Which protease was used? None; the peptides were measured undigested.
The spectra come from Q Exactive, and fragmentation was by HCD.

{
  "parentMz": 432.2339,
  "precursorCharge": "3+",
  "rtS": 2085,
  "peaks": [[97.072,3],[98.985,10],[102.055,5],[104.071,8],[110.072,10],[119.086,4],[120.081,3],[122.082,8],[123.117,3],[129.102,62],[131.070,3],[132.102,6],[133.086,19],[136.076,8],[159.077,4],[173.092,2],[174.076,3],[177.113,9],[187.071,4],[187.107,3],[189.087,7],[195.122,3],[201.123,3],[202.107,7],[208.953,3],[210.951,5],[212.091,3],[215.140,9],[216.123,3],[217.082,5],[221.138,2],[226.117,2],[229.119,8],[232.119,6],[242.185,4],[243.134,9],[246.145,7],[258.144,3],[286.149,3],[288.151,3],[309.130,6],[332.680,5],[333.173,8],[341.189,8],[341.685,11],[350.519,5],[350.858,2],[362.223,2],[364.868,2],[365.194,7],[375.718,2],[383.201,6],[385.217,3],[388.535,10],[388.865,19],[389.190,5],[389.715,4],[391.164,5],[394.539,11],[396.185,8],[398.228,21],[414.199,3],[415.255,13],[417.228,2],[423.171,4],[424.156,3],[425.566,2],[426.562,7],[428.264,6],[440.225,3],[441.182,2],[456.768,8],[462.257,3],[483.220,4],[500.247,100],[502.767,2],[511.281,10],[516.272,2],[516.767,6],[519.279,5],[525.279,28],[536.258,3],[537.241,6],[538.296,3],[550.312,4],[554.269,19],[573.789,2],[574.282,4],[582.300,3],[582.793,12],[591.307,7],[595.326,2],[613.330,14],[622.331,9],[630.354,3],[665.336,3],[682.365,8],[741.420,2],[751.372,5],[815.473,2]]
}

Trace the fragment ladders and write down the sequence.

The 3+ precursor at m/z 432.2339 corresponds to a neutral mass of 1293.680 Da.

From the C-terminus, the y series, with water plus one proton (19.018) as its origin:
y1 132.102: +113.084 = L/I
y2 246.145: +114.043 = N
y3 383.201: +137.056 = H
y4 440.225: +57.024 = G
y5 554.269: +114.044 = N
y6 682.365: +128.096 = K
MH+ minus the last y ion: 612.32 = an unresolved gap

Reading from the N-terminal end, the b series starts at a proton (1.007):
b2 286.149: +285.142 = a gap that may be E + R, or V + W (this step gives no order)
b3 385.217: +99.068 = V
b4 500.247: +115.030 = D
b5 613.330: +113.083 = L/I
b6 741.420: +128.090 = K

From these steps alone: <gap 285.142>VDLKNGHNL. Any L could be I.

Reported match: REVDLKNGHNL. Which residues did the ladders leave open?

Gap 285.142 -> RE (285.144)
Peptide mass: 1293.679 Da (calculated).

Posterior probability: 99%
Assignments: imm(E) (102.055) | imm(H) (110.072) | y1 (132.102) | y2-NH3 (229.119) | y2 (246.145) | b2 (286.149) | internal NGH (309.130) | y6-NH3++ (333.173) | y6++ (341.685) | y3-H2O (365.194) | y3 (383.201) | b3 (385.217) | y7-NH3++ (389.715) | y7++ (398.228) | internal NGHN (423.171) | parent-NH3+++ (426.562) | y4 (440.225) | b4-NH3 (483.220) | b4 (500.247) | b9-H2O++ (516.272) | b9-NH3++ (516.767) | b9++ (525.279) | y5-NH3 (537.241) | y5 (554.269) | b10-NH3++ (573.789) | b10++ (582.300) | b5-H2O (595.326) | b5 (613.330) | y6-NH3 (665.336) | y6 (682.365) | b6 (741.420)